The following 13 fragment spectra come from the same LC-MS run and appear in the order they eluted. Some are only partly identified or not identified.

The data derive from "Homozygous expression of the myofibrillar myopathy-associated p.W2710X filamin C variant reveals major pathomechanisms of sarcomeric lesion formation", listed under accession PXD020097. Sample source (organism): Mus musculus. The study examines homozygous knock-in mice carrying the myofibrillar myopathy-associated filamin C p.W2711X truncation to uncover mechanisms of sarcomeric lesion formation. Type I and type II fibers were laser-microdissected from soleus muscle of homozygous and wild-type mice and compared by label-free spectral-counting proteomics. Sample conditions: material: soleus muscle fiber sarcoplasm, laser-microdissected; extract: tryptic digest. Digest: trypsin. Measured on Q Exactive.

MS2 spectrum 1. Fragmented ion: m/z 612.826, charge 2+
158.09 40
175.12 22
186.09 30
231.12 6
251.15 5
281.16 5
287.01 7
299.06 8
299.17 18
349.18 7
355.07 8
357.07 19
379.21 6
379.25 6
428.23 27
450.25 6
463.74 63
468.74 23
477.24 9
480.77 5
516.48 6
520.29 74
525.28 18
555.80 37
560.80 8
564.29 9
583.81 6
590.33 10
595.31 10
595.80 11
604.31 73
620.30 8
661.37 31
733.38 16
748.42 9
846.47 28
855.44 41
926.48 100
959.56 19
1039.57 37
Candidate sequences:
1. NALAH(+57.02)ALQSSR (0.90)
Modified residues: carbamidomethylation on H5; Calculated monoisotopic mass: 1223.6371 Da; Bond coverage: 9 of 10; Measured neutral mass: 1223.637 Da; Order not fixed by the main ion series: none
Annotation: 158.09 is a2 | 175.12 is y1 | 186.09 is b2 | 281.16 is b3-H2O | 299.17 is b3 | 349.18 is y3 | 379.21 is internal-LAH(+57.02) | 428.23 is y7 2+ | 450.25 is internal-ALAH(+57.02) | 463.74 is y8 2+ | 477.24 is y4 | 520.29 is y9 2+ | 555.80 is y10 2+ | 564.29 is b5 | 590.33 is y5 | 604.31 is precursor-NH3 2+ | 661.37 is y6 | 748.42 is b7 | 855.44 is y7 | 926.48 is y8 | 1039.57 is y9

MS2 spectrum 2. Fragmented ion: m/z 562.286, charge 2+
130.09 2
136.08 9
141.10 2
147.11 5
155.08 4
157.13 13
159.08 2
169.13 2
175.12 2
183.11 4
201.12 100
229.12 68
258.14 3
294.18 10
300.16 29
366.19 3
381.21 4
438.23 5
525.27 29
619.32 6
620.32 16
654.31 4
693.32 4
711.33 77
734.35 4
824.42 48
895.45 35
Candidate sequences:
1. DLALGESGSFK (0.99)
Modified residues: none; Calculated monoisotopic mass: 1122.5557 Da; Bond coverage: 9 of 10; Measured neutral mass: 1122.557 Da; Specificity: one end was not made by the enzyme; Order not fixed by the main ion series: D1-L2
Annotation: 130.09 is y1-NH3 | 147.11 is y1 | 201.12 is a2 | 229.12 is b2 | 294.18 is y2 | 300.16 is b3 | 381.21 is y3 | 438.23 is y4 | 525.27 is y5 | 654.31 is y6 | 693.32 is y7-H2O | 711.33 is y7 | 824.42 is y8 | 895.45 is y9

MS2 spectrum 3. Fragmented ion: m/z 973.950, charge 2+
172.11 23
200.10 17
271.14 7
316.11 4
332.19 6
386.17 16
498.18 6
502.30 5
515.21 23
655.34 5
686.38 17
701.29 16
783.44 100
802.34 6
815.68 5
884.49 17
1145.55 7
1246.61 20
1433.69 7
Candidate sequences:
1. (+57.02)-AAADEWTTC(+57.02)TPPSGLQGK (0.75)
Measured neutral mass: 1945.885 Da
Annotation: 172.11 is a2 | 200.10 is b2 | 271.14 is b3 | 316.11 is internal-ADE | 332.19 is y3 | 386.17 is b4 | 502.30 is y5 | 515.21 is b5 | 686.38 is y7 | 701.29 is b6 | 783.44 is y8 | 802.34 is b7 | 884.49 is y9 | 1145.55 is y11 | 1246.61 is y12

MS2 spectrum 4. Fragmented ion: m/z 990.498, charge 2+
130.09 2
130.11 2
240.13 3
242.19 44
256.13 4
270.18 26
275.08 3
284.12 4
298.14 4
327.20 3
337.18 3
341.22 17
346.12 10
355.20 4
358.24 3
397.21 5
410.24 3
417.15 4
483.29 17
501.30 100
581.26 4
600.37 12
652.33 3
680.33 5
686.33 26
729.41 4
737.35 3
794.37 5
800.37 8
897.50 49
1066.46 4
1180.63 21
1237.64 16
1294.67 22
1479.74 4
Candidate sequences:
1. (+57.02)-VLAC(+57.02)NAGGPGEPAEVPGTVK (0.70)
Measured neutral mass: 1978.981 Da
Annotation: 130.09 is y1-NH3 | 242.19 is a2 | 256.13 is internal-PGT | 270.18 is b2 | 275.08 is internal-C(+57.02)N | 284.12 is internal-PGE | 298.14 is internal-EPA | 341.22 is b3 | 346.12 is internal-AC(+57.02)N | 355.20 is internal-VPGT | 397.21 is internal-PAEV | 417.15 is internal-AC(+57.02)NA | 483.29 is y5-H2O | 501.30 is y5 | 600.37 is y6 | 686.33 is b6 | 729.41 is y7 | 800.37 is b8 | 897.50 is y9 | 1066.46 is b11-NH3 | 1180.63 is y12 | 1237.64 is y13 | 1294.67 is y14 | 1479.74 is y16

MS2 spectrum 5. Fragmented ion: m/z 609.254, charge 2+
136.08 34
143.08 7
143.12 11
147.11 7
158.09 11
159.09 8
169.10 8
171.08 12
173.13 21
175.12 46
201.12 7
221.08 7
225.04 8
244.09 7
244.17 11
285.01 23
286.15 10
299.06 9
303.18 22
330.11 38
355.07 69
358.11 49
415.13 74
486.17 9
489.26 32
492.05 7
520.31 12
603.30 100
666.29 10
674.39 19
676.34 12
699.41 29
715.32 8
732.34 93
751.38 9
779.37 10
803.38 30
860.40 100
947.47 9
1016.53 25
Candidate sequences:
1. C(+39.99)DVGAENWQR (0.70)
Measured neutral mass: 1216.493 Da
Annotation: 158.09 is y1-NH3 | 159.09 is W immonium | 175.12 is y1 | 244.09 is internal-EN | 286.15 is y2-NH3 | 303.18 is y2 | 330.11 is a3 | 358.11 is b3 | 415.13 is b4 | 486.17 is b5 | 489.26 is y3 | 603.30 is y4 | 715.32 is y5-NH3 | 732.34 is y5 | 803.38 is y6 | 860.40 is y7

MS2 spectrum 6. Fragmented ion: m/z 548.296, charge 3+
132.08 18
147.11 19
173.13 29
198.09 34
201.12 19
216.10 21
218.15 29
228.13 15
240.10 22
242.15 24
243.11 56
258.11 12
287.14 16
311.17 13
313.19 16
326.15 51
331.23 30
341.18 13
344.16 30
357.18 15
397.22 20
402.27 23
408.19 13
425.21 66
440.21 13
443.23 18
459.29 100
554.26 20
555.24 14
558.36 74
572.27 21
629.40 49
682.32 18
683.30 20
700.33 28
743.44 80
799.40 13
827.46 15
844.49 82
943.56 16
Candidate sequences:
1. (+57.02)-GQTVEQVTNAVGALAK (0.75)
Measured neutral mass: 1641.866 Da
Annotation: 147.11 is y1 | 198.09 is internal-TN-H2O | 201.12 is y2-NH3 | 216.10 is internal-TN | 218.15 is y2 | 228.13 is internal-QV | 240.10 is internal-EQ-H2O | 242.15 is internal-GAL | 243.11 is b2 | 258.11 is internal-EQ | 287.14 is internal-TNA | 313.19 is internal-GALA | 326.15 is b3-H2O | 331.23 is y3 | 344.16 is b3 | 357.18 is internal-VEQ | 402.27 is y4 | 425.21 is b4-H2O | 443.23 is b4 | 459.29 is y5 | 554.26 is b5-H2O | 555.24 is b5-NH3 | 558.36 is y6 | 572.27 is b5 | 629.40 is y7 | 682.32 is b6-H2O | 683.30 is b6-NH3 | 700.33 is b6 | 743.44 is y8 | 799.40 is b7 | 827.46 is y9-NH3 | 844.49 is y9 | 943.56 is y10

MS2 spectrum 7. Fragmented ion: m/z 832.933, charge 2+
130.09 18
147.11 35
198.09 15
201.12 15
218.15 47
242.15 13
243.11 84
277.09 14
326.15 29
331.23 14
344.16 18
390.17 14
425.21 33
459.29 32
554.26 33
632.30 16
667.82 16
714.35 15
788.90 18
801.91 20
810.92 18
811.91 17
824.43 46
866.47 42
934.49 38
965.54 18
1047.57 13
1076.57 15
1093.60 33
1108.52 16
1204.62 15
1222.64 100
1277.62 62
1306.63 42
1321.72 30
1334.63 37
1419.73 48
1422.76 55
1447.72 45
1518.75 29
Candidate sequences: no peptide assigned
Measured neutral mass: 1663.851 Da

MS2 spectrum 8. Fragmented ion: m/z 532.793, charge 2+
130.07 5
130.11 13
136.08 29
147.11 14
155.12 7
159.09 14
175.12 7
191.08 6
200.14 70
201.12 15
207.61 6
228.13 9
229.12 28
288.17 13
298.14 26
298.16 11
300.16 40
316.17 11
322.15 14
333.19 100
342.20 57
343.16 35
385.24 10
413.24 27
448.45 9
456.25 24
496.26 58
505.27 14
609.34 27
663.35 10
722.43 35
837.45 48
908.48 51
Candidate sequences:
1. (+57.02)-VADLLYWK (0.85)
Modified residues: carbamidomethylation on the N-terminus; Calculated monoisotopic mass: 1063.5702 Da; Bond coverage: 7 of 7; Measured neutral mass: 1063.571 Da; Order not fixed by the main ion series: none
Annotation: 136.08 is Y immonium | 147.11 is y1 | 159.09 is W immonium | 200.14 is a2 | 201.12 is internal-DL-CO | 228.13 is b2 | 229.12 is internal-DL | 300.16 is internal-ADL | 316.17 is y2-NH3 | 333.19 is y2 | 342.20 is internal-DLL | 343.16 is b3 | 413.24 is internal-ADLL | 456.25 is b4 | 496.26 is y3 | 505.27 is internal-DLLY | 609.34 is y4 | 722.43 is y5 | 837.45 is y6 | 908.48 is y7

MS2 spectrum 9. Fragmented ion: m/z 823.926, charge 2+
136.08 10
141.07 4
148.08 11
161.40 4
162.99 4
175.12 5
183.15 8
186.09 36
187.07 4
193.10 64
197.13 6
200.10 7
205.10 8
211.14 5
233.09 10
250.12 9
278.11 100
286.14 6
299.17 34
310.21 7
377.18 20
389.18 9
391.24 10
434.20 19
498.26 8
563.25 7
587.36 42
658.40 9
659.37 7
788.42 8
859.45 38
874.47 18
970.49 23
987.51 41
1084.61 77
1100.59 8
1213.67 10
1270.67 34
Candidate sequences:
1. (+57.02)-YGVGEPLESAPVLMK (0.70)
Measured neutral mass: 1645.837 Da
Annotation: 136.08 is Y immonium | 183.15 is internal-PL-CO | 187.07 is internal-GE | 193.10 is a1 | 197.13 is internal-PV | 211.14 is internal-PL | 250.12 is a2 | 278.11 is b2 | 286.14 is internal-VGE | 310.21 is internal-PVL | 377.18 is b3 | 391.24 is y3 | 434.20 is b4 | 498.26 is internal-PLESA | 563.25 is b5 | 587.36 is y5 | 658.40 is y6 | 874.47 is y8 | 1084.61 is y10 | 1270.67 is y12

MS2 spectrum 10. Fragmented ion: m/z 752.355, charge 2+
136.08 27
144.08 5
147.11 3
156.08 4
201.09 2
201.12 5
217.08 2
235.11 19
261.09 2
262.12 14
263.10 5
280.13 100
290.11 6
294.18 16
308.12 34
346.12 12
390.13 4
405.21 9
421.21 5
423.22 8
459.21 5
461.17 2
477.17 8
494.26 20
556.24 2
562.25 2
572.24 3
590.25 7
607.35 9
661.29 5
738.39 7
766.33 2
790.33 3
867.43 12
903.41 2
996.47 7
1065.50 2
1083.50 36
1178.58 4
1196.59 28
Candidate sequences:
1. (+57.02)-SYLSEEMIAEFK (0.65)
Measured neutral mass: 1502.695 Da
Annotation: 136.08 is Y immonium | 147.11 is y1 | 201.09 is internal-AE | 201.12 is internal-LS | 217.08 is internal-SE | 261.09 is internal-EM | 280.13 is a2 | 290.11 is b2-H2O | 294.18 is y2 | 308.12 is b2 | 346.12 is internal-SEE | 390.13 is internal-EEM | 405.21 is y3-H2O | 421.21 is b3 | 423.22 is y3 | 459.21 is internal-LSEE | 477.17 is internal-SEEM | 494.26 is y4 | 607.35 is y5 | 738.39 is y6 | 766.33 is b6 | 867.43 is y7 | 996.47 is y8 | 1065.50 is y9-H2O | 1083.50 is y9 | 1178.58 is y10-H2O | 1196.59 is y10

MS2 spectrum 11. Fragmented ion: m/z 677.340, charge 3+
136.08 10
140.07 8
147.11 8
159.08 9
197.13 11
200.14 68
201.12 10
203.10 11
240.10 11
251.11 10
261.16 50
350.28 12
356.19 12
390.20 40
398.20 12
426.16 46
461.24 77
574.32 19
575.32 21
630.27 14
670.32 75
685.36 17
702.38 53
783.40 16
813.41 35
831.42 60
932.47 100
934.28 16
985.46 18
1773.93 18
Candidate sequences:
1. (+57.02)-NLQQEISDLTEQIAEGGK (0.45)
2. NLQQE(+57.02)ISDLTEQIAEGGK (0.30)
Same sequence; the site is what is uncertain.
Measured neutral mass: 2028.998 Da
Annotation under the best match: 147.11 is y1 | 201.12 is internal-IS | 261.16 is y3 | 390.20 is y4 | 461.24 is y5 | 574.32 is y6 | 670.32 is b5 | 685.36 is y7-NH3 | 702.38 is y7 | 783.40 is b6 | 813.41 is y8-H2O | 831.42 is y8 | 932.47 is y9 | 985.46 is b8

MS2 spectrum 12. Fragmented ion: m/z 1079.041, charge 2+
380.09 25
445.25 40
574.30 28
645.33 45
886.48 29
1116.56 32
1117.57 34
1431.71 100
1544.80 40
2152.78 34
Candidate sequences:
1. NLQQEISDLTEQIAEGGK(+27.99)R (0.40)
Measured neutral mass: 2156.067 Da
Annotation: 445.25 is y4 | 574.30 is y5 | 645.33 is y6 | 886.48 is y8 | 1116.56 is y10 | 1117.57 is y10 isotope | 1431.71 is y13 | 1544.80 is y14

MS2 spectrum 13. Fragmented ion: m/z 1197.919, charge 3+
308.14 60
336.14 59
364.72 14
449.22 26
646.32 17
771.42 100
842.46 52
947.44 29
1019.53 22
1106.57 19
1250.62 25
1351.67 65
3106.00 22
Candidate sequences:
1. (+57.02)-MFIIDKVDGDVC(+57.02)SLNEFSITGSTYAPEGEVLK (0.35)
Measured neutral mass: 3590.735 Da
Annotation: 308.14 is a2 | 336.14 is b2 | 449.22 is b3 | 771.42 is y7 | 842.46 is y8 | 947.44 is b16 2+ | 1019.53 is b8 | 1106.57 is y10 | 1250.62 is y12 | 1351.67 is y13